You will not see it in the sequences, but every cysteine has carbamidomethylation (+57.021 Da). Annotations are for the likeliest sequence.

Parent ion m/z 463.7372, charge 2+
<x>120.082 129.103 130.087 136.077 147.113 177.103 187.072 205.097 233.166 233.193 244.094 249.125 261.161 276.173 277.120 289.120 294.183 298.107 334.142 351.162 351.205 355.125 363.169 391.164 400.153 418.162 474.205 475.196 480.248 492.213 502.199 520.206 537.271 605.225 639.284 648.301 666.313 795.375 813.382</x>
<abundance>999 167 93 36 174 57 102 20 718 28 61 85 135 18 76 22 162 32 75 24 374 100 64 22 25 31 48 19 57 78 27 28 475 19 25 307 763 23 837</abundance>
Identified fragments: y1 at 147.113 | y2 at 294.183 | y3 at 351.205 | y4 at 480.248 | y5 at 537.271 | y6 at 666.313 | y7 at 813.382 | b2 at 261.161 | y1-H2O at 129.103 | y1-NH3 at 130.087 | y2-H2O at 276.173 | y6-H2O at 648.301 | y7-H2O at 795.375 | a2 at 233.166 | internal GF-CO at 177.103 | internal EG at 187.072 | internal GF at 205.097 | internal GEG at 244.094 | internal FE-CO at 249.125 | internal FE at 277.120 | internal FEG at 334.142 | internal GEGF at 391.164 | immonium F at 120.082
Possible peptides:
1. IFEGEGFK (99%)
Modified residues: none
Molecular formula: C44H63N9O13
Calculated mass: 925.4545 Da
Mass error: +5.7 ppm
Bonds covered: 7 of 7
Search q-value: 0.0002
Species: Arabidopsis thaliana
Order not shown by the fragments: none

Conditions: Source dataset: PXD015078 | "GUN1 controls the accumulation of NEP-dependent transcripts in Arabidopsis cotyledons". In terms of species, the sample is from Arabidopsis thaliana. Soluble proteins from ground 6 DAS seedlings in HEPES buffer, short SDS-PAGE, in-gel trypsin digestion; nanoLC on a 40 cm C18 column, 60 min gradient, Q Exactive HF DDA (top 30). Experimental condition: strain: Col-0; genotype: wild type; material: seedlings (cotyledons); treatment: lincomycin; time: 6 days after sowing; extract: soluble protein fraction. Cleavage enzyme: trypsin.